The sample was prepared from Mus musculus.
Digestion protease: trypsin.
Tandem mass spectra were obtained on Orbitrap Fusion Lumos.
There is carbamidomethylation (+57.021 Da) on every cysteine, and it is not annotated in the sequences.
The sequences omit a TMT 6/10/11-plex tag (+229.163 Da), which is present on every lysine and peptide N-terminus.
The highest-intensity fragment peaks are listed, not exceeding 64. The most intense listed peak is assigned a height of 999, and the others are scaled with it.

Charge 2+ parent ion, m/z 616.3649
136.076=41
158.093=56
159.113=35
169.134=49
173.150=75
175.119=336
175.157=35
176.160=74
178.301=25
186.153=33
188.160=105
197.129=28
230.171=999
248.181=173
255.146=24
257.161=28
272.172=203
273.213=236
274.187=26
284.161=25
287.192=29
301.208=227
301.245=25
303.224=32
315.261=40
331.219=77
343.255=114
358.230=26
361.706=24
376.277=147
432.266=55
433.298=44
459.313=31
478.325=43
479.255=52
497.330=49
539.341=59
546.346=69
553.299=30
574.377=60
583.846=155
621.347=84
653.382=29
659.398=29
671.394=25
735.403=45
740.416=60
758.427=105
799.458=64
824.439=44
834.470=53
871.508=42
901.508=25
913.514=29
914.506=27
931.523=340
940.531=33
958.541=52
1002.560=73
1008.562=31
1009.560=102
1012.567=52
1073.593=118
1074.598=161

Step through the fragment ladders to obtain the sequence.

The precursor ion (m/z 616.3649, charge 2+) has a neutral mass of 1230.715 Da.

y fragments, read from the C-terminus, starting with one water and one proton (19.018):
y1 175.119: +156.101 = R
y2 274.187: +99.068 = V
y 735.403: +461.216 = a gap, left open
y 834.470: +99.067 = V
y 931.523: +97.053 = P
Remaining mass between the last y ion and MH+: 300.20 = A with the terminal +229.16

Reading the b ions from the N-terminus, with a proton (1.007) as the start:
b1 301.208: +300.201 = A with the terminal +229.16
b3 497.330: +196.122 = a gap (could be P + V, in either order)
b5 671.394: +174.064 = a mass that would fit S + S
b6 758.427: +87.033 = S
b7 871.508: +113.081 = L/I
b8 958.541: +87.033 = S
Last b -> MH+ - H2O (whole peptide): 255.17 = a gap (could be R + V, in either order)

Result: APV(174.064 Da)SLSVR, incomplete where a mass is shown. L stands for leucine or isoleucine, which have the same mass.

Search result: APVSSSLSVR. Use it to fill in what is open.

SS accounts for the 174.064 gap (calc. 174.064).
Calculated mass 1230.713 Da; observed 1230.715 Da.

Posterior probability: 99%
Peaks accounted for: y(1)-NH3 at 158.093 | y(1) at 175.119 | cleaved tag at 230.171 | y(2)-NH3 at 257.161 | a(1) at 273.213 | y(2) at 274.187 | int. PVS at 284.161 | b(1) at 301.208 | b(3) at 497.330 | b(5)-H2O at 653.382 | b(5) at 671.394 | y(7) at 735.403 | b(6)-H2O at 740.416 | b(6) at 758.427 | y(8) at 834.470 | b(7) at 871.508 | y(9)-H2O at 913.514 | y(9) at 931.523 | b(8)-H2O at 940.531 | b(8) at 958.541